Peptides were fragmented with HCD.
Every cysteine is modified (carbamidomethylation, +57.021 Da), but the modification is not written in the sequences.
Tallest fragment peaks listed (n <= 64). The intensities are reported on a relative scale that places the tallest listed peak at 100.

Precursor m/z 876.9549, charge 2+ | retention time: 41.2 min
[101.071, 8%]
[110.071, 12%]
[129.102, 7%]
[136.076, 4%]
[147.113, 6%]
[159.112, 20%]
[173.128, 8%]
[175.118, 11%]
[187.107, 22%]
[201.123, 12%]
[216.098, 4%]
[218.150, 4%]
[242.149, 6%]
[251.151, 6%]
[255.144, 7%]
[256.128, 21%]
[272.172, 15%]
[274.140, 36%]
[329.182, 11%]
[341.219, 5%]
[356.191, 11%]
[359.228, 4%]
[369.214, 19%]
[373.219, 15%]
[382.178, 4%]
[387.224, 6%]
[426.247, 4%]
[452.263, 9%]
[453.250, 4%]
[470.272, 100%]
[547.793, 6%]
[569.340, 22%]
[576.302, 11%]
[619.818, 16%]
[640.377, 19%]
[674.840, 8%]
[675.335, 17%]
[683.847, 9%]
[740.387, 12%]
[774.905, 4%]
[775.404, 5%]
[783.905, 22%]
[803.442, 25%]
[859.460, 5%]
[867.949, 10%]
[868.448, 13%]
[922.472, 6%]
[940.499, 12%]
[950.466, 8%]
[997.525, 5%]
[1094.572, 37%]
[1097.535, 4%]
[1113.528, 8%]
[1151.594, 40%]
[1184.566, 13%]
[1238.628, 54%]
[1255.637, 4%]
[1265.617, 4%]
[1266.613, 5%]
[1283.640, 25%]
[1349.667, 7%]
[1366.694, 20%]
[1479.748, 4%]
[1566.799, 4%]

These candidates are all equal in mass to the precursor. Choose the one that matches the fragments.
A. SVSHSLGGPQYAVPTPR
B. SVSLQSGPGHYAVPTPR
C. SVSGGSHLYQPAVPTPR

Candidate B, SVSLQSGPGHYAVPTPR. Matched b and y ions stand at 17 for A, 27 for B and 15 for C.

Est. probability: 99%
Annotated peaks: 470.272 y4; 1238.628 y12; 1151.594 y11; 1094.572 y10; 274.140 b3; 1283.640 b13; 803.442 y7; 569.340 y5; 783.905 y15^2; 187.107 b2; 256.128 b3-H2O; 159.112 a2; 1366.694 y13; 640.377 y6; 369.214 b4-H2O; 675.335 y13-NH3^2; 619.818 y12^2; 272.172 y2; 373.219 y3; 1184.566 b12; 868.448 parent-NH3^2; 740.387 y14^2; 201.123 SL internal; 110.071 immonium H; 940.499 y8; 329.182 SLQ internal; 175.118 y1; 356.191 y3-NH3; 576.302 y11^2; 867.949 parent-H2O^2; 683.847 y13^2; 452.263 y4-H2O; 950.466 b10; 674.840 y13-H2O^2; 173.128 SL-CO internal; 1113.528 b11; 101.071 immonium Q; 255.144 y2-NH3; 1349.667 y13-NH3; 242.149 LQ internal; 922.472 a10; 547.793 y10^2; 387.224 b4; 1266.613 b13-NH3; 775.404 y15-H2O^2+i; 997.525 y9; 1255.637 a13; 216.098 QS internal; 1566.799 y15; 774.905 y15-H2O^2; 359.228 a4; 453.250 y4-NH3; 136.076 immonium Y; 1265.617 b13-H2O